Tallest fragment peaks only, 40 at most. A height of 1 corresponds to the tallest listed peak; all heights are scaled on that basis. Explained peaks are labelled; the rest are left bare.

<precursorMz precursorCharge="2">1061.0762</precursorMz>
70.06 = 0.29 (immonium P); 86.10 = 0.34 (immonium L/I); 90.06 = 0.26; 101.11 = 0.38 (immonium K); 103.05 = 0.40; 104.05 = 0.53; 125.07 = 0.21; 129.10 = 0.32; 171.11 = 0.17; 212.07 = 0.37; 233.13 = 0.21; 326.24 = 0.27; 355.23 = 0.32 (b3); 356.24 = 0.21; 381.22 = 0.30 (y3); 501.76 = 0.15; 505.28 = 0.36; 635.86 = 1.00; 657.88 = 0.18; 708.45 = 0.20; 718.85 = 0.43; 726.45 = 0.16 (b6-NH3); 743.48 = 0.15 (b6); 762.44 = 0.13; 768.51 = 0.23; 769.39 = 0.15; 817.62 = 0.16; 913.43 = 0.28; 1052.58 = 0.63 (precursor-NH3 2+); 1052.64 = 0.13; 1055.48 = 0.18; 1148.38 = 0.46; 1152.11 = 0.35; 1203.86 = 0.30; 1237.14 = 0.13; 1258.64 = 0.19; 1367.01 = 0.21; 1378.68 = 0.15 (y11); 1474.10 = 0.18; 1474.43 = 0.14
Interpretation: QLLIKFPWLFSFGYFSK
Estimated confidence: low, 60%
Close rivals: another sequence or form [low, 40%]

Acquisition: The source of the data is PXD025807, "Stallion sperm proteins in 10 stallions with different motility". organism=Equus caballus. Experimental condition: material: spermatozoa; method: reversed-phase UHPLC, positive ESI, Q-TOF, auto MS/MS, label-free. The digestion used trypsin. The peptide ions were fragmented by CID.